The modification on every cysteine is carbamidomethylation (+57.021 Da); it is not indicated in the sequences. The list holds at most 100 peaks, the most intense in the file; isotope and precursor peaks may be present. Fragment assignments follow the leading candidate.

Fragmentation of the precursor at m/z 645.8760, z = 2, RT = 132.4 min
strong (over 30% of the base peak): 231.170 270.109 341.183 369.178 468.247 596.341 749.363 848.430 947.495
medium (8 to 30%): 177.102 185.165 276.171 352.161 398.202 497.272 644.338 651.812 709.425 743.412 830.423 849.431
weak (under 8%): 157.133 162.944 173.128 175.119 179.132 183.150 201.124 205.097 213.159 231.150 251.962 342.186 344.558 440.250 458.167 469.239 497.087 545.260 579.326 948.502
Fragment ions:
- 231.17: y2+ +VL
- 205.10: b2+ +GF
- 352.16: b3+ +F
- 749.36: b7+
- 848.43: b8+ +V
- 947.50: b9+ +V
- 213.16: y2-H2O+
- 830.42: b8-H2O+
- 177.10: a2+
- 270.11: internal-PGD
- 276.17: internal-FK
- 369.18: internal-PGDV
- 398.20: internal-KPGD
- 468.25: internal-PGDVV
- 849.43: b8+ 13C
- 948.50: b9+ 13C
Top candidate: GFFKPGDVVIVL, 99%
Modifications: none
Formula: C64H99N13O15
Calculated monoisotopic mass: 1289.7384 Da
Backbone bonds with an ion: 6 of 11
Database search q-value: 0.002
Neutral mass: 1289.737 Da
Cleavage: one end was not made by the enzyme

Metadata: The study asks how the proteome of the anoxia-tolerant crucian carp responds to anoxia and reoxygenation. Brain, heart and liver from fish kept in normoxia, five days of anoxia, or five days of anoxia plus one day of reoxygenation (six fish per group) were analysed by label-free proteomics. The proteins were cleaved with trypsin. Recorded on Q Exactive.